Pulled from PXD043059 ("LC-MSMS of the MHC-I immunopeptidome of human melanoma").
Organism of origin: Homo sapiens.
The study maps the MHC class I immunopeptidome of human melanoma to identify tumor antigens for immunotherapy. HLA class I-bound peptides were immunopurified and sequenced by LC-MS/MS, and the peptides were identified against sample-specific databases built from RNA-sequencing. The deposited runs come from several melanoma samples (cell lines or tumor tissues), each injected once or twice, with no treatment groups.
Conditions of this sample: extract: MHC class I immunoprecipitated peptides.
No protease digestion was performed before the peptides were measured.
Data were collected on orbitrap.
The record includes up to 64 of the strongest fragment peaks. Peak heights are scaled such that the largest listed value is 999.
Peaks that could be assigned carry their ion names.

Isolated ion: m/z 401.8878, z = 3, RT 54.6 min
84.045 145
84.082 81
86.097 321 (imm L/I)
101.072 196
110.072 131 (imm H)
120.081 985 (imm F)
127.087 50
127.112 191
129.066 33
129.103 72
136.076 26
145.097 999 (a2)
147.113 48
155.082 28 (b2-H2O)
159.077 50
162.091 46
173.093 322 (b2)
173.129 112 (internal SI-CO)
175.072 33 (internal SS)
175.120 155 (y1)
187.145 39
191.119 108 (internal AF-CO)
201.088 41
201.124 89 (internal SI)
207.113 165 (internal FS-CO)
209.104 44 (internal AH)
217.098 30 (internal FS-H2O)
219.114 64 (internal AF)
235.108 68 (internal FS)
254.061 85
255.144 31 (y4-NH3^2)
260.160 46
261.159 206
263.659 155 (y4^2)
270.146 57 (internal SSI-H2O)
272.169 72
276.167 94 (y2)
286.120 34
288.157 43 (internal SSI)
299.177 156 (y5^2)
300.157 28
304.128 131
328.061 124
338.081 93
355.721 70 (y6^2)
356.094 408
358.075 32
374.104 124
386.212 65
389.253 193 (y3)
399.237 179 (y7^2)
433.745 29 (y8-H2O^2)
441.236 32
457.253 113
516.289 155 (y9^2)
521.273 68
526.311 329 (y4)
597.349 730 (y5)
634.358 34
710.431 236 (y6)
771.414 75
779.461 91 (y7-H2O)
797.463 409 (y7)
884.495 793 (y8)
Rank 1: TAFSSIAHITR
Certainty: 99%
Modifications: none | Chemical formula: C53H86N16O16 | Explained intensity: 73% | Protein's organism: Homo sapiens | Observed mass: 1202.642 Da | Residues whose order the peaks leave open: T1-A2